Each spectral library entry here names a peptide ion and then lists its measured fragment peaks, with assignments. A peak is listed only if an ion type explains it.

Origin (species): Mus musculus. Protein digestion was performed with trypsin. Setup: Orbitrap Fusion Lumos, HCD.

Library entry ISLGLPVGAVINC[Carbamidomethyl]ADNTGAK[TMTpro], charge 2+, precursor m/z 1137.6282
173.127   12.90 <a2>
201.123   35.57 <b2>
228.135   30.93 <int(VGA)>
254.150   32.43 <int(PVG)>
258.145   66.17 <int(SLG)>
325.187   100.00 <int(PVGA)>
353.219   23.11 <b4-H2O>
371.229   58.32 <b4>
424.256   64.55 <int(PVGAV)>
451.321   92.40 <y1>
522.356   33.20 <y2>
537.341   34.58 <int(PVGAVI)>
579.381   73.23 <y3>
680.430   30.36 <b7>
794.472   49.88 <y5>
909.497   35.36 <y6>
980.536   19.94 <y7>
1140.569   26.41 <y8>
1254.608   19.70 <y9>
1255.604   24.31 <y9 isotope>
Confidence in the match: 0.98